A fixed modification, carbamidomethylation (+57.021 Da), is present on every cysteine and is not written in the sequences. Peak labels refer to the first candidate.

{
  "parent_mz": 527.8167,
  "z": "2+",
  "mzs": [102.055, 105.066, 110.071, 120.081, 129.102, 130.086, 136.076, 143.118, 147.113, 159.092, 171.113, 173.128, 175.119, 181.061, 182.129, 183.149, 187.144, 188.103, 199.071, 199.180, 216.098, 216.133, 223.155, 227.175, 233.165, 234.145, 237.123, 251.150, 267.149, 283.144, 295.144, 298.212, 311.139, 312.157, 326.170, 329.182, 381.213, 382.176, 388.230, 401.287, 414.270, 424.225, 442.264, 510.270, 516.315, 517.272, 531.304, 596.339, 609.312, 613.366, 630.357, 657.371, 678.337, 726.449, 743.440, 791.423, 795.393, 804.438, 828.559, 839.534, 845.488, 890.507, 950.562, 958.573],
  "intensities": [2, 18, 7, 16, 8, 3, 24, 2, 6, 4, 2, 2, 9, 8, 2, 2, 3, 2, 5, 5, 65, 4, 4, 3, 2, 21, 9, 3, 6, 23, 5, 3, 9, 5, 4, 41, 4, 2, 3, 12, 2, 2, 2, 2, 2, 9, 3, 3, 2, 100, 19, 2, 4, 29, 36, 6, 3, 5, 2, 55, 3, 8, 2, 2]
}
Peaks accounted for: {"y(1) +R": 175.119, "y(3) +II": 401.287, "y(4) +D": 516.315, "y(5) +P": 613.366, "y(6) +I": 726.449, "y(7) +L": 839.534, "b(2) +SQ": 216.098, "b(3) +L": 329.182, "b(4) +I": 442.264, "y(5)-NH3": 596.339, "y(8)-NH3": 950.562, "b(2)-NH3": 199.071, "b(3)-NH3": 312.157, "a(2)": 188.103, "a(4)": 414.270, "internal LI-CO": 199.180, "internal LI": 227.175, "internal IPD": 326.170}
Sequence: SQLIPDIIR
Match probability: 99%
Mods: none
Elemental formula: C47H83N13O14
Precursor error: +0.6 ppm
Intensity explained: 52%
Cleavages seen: 6 of 8
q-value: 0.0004
Neutral mass: 1053.619 Da
Order not shown by the fragments: S1-Q2

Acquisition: Species: Nicotiana benthamiana. Experimental condition: material: leaf nuclear fractions and isolated Cajal bodies; extract: fluorescence-activated sorted nuclei and particles, crosslink reversed; method: label-free, Orbitrap Exploris 480, top20 HCD; pooled peak list. Digestion enzyme: trypsin. Multiply charged fragments may be listed at their singly charged m/z, since the data were charge-deconvoluted.